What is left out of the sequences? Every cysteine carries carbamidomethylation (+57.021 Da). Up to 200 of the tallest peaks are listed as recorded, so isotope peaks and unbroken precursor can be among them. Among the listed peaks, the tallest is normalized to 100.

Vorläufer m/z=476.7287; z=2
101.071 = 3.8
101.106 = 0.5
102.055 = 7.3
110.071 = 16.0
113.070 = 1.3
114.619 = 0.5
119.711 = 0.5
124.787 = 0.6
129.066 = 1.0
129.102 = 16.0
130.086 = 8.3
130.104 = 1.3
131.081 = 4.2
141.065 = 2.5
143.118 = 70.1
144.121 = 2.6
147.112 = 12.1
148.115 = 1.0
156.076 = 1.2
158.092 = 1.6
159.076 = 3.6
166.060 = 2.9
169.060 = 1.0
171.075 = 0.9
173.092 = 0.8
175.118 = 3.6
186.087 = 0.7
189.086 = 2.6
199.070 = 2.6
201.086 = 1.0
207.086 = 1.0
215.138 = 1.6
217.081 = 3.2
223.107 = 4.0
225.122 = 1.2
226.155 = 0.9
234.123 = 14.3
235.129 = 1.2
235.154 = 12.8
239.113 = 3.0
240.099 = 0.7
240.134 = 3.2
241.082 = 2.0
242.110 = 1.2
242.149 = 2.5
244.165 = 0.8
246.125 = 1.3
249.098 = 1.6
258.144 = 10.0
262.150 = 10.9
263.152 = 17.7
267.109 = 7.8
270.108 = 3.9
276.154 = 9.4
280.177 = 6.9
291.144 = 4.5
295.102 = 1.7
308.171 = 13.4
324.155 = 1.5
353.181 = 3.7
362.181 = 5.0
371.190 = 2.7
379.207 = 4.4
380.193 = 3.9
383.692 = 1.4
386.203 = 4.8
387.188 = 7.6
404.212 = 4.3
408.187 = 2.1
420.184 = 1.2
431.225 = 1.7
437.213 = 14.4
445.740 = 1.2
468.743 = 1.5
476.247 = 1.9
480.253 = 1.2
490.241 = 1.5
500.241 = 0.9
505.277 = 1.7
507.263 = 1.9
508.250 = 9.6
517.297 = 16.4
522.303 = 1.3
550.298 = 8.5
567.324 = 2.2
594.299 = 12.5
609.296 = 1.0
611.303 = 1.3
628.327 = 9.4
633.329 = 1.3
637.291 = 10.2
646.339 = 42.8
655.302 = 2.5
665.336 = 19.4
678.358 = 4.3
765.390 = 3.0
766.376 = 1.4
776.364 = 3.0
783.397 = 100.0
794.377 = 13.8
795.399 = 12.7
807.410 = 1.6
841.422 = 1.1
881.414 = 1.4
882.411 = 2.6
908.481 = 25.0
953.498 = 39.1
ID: ASEASQGFR [90%]
PTMs: none
Elemental formula: C39H61N13O15
Precursor mass error: +1.9 ppm
Backbone bonds with an ion: 7 of 8
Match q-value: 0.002
Stretches of unproven order: G7-F8
Identified fragments:
- 175.118: y1 +R
- 379.207: y3 +GF
- 507.263: y4 +Q
- 594.299: y5 +S
- 665.336: y6 +A
- 794.377: y7 +E
- 881.414: y8 +S
- 159.076: b2 +AS
- 158.092: y1-NH3
- 362.181: y3-NH3
- 490.241: y4-NH3
- 776.364: y7-H2O
- 141.065: b2-H2O
- 270.108: b3-H2O
- 131.081: a2
- 101.071: imm(Q)
- 102.055: imm(E)

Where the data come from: The enzyme used for digestion was trypsin. The mass spectrometer was Orbitrap Fusion Lumos.